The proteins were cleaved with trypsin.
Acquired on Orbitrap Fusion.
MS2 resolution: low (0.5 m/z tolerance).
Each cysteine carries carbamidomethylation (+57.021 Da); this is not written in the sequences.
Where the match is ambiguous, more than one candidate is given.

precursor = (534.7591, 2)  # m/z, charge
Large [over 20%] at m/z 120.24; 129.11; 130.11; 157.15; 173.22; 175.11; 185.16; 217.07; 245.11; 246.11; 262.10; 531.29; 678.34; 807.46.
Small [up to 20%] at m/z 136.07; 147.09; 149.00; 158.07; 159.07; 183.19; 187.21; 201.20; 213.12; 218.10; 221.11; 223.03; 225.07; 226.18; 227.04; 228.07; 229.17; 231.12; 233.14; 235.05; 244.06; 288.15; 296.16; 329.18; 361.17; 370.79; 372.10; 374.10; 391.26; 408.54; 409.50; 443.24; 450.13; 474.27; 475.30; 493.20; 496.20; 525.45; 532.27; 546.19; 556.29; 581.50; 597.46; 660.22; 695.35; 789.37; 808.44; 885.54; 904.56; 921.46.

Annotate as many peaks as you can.
246.11 y2
531.29 y5
807.46 y7
678.34 y6
175.11 y1
262.10 b2
157.15 y1-H2O
245.11 b2-NH3
361.17 y3
244.06 b2-H2O
808.44 y7 13C
789.37 y7-H2O
391.26 b3
374.10 b3-NH3
532.27 y5 13C
921.46 y8
474.27 y4

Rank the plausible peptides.
FNEFGLDAR (99%)

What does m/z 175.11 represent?
Peak m/z 175.11 -> y1: the last residue (R), charge 1+.

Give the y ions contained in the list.
y1, y2, y3, y4, y5, y6, y7 and y8.

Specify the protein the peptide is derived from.
Uroporphyrin-III C-methyltransferase/uroporphyrinogen-III synthase (MSMEI_0929, I7G4G9), residues 446 to 454; number of other genes with the same peptide: 1.

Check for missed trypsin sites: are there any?
No missed sites.